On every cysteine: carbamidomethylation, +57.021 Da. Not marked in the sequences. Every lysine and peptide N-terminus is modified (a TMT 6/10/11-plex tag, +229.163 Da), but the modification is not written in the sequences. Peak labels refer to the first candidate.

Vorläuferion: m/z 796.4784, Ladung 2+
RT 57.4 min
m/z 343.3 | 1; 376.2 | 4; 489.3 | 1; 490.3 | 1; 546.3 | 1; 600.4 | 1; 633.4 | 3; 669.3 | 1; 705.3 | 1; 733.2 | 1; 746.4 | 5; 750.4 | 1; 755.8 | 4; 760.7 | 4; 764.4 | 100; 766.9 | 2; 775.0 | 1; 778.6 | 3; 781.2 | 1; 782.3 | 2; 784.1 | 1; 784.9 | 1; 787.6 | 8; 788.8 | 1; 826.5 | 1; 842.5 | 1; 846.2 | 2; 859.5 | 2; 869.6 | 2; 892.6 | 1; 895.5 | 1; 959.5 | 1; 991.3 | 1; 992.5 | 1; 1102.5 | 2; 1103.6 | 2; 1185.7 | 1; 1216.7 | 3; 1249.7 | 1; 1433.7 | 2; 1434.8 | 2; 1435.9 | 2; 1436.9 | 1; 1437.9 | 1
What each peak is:
y1: 376.2
y4: 633.4
y5: 746.4
b9: 1216.7
precursor-18^2: 787.6
Best match: IM[+15.9949]NEILSGIK
Probability: 99%
Modified residues: oxidation on M2
Chemical formula: C65[13C]8H128N14[15N]2O20S
Theoretical neutral mass: 1590.9421 Da
Matched intensity: 12%
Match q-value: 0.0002
Measured neutral mass: 1590.942 Da

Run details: This sample is of Mus musculus origin. Peptides were produced with trypsin as the protease. The mass spectrometer used was Orbitrap Fusion Lumos, with CID as the fragmentation method. Fragment m/z values are accurate only to about 0.5.